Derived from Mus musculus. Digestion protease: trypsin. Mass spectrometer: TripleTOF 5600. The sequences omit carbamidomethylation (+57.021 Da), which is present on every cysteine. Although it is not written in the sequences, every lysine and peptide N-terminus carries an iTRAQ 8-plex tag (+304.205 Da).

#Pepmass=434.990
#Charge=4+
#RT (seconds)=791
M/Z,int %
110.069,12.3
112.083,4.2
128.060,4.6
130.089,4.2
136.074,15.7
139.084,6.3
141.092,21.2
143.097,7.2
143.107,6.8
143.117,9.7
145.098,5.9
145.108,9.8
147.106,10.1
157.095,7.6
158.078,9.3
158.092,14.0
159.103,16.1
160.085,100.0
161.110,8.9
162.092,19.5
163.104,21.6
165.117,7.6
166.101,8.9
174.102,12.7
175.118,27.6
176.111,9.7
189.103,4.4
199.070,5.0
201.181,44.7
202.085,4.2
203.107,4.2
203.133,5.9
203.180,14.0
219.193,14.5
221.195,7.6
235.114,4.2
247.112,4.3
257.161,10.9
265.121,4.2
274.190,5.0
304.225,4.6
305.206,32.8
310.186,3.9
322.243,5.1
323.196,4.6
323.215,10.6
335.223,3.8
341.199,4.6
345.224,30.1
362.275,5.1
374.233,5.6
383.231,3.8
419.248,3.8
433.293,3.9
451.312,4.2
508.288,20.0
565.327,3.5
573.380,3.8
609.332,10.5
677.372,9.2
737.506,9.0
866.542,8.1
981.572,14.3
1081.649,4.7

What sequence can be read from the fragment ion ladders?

At charge 4+, a precursor m/z of 434.990 gives a neutral mass of 1735.931 Da.

Reading the y ions from the C-terminus, with water plus a proton (19.018) as the start:
y1 175.118: +156.100 = R
y2 274.190: +99.072 = V
y3 345.224: +71.034 = A
y4 508.288: +163.064 = Y
y5 609.332: +101.044 = T
Step from the final y ion to the whole peptide (MH+): 1127.61 = a gap that this step does not resolve

b ions in order from the N-terminus, measured from a proton (1.007):
b1 737.506: +736.499 = K(+304.21) with the terminal +304.21
b2 866.542: +129.036 = E
b3 981.572: +115.030 = D

Joining the ladders at b 981.572 and y 609.332: 147.04 = M(+15.99)

So the match is KEDM[Oxidation]TYAVR, and its mass works out to 1735.939 Da.

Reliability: confident
Assignments:
* 136.074 = imm. Y
* 158.092 = y(1)-NH3+
* 175.118 = y(1)+
* 257.161 = y(2)-NH3+
* 274.190 = y(2)+
* 345.224 = y(3)+
* 508.288 = y(4)+
* 609.332 = y(5)+
* 737.506 = b(1)+
* 866.542 = b(2)+
* 981.572 = b(3)+